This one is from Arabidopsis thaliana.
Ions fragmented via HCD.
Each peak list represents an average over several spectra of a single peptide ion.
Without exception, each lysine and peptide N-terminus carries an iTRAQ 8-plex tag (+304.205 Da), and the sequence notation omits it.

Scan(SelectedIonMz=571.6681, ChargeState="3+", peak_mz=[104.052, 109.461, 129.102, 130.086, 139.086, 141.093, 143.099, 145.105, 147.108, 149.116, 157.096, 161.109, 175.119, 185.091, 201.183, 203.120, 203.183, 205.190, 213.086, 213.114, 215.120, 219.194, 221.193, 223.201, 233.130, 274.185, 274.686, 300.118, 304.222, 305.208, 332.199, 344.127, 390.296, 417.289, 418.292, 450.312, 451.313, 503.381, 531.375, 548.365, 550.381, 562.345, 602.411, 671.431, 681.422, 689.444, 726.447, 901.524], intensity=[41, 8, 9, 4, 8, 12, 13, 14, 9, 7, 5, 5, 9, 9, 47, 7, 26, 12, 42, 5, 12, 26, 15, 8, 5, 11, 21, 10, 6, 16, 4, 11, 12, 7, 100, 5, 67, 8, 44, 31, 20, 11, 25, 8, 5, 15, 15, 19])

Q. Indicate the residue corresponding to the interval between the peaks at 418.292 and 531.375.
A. The step is 113.083; leucine or isoleucine (L/I) has residue mass 113.084 and matches it.

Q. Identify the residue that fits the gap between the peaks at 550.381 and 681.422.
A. With a residue mass of 131.040, methionine (M) matches the gap of 131.041.

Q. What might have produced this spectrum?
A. LIASPDMMVK 99%

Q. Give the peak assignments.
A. 104.052: imm. M; 157.096: int(SP-CO); 185.091: int(SP); 213.086: int(PD); 300.118: int(SPD); 305.208: intact tag; 344.127: int(PDM); 390.296: a(1); 418.292: b(1); 451.313: y(1); 503.381: a(2); 531.375: b(2); 550.381: y(2); 602.411: b(3); 671.431: b(4)-H2O; 681.422: y(3); 689.444: b(4); 901.524: b(6)

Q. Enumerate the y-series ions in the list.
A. y1, y2 and y3.

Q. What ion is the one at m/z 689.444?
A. At m/z 689.444 the ion is b(4), which denotes the first 4 residues (LIAS), charge 1+.

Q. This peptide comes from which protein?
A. Large ribosomal subunit protein uL1c (RPL1, Q9LY66), residues 222 to 231.